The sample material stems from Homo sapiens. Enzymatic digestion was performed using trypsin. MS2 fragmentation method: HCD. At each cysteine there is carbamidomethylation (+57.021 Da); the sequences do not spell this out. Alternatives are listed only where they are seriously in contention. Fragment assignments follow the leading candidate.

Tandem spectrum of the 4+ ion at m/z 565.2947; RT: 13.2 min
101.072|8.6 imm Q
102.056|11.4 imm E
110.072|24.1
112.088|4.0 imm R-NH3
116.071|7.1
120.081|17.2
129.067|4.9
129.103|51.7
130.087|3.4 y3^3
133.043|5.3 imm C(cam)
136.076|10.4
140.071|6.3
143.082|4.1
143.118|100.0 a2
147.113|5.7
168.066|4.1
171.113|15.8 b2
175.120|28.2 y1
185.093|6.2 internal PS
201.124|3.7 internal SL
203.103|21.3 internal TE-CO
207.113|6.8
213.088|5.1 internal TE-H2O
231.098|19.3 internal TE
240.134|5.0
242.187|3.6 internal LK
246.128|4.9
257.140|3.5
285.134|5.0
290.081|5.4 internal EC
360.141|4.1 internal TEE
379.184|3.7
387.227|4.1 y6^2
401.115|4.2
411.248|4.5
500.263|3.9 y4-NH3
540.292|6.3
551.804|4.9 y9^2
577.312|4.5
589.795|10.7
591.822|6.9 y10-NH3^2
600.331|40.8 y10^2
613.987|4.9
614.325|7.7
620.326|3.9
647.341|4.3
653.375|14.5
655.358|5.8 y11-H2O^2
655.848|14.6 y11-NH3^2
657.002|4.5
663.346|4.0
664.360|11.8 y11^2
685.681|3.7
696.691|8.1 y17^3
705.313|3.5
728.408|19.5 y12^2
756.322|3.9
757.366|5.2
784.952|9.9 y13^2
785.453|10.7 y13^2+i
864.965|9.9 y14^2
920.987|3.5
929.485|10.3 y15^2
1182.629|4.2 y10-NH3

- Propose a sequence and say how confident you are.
  - GITEECLKQPSLEQKEGRR (almost certain, 99%)

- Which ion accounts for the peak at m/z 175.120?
  The signal at m/z 175.120 is annotated y1: the last residue (R), charge 1+.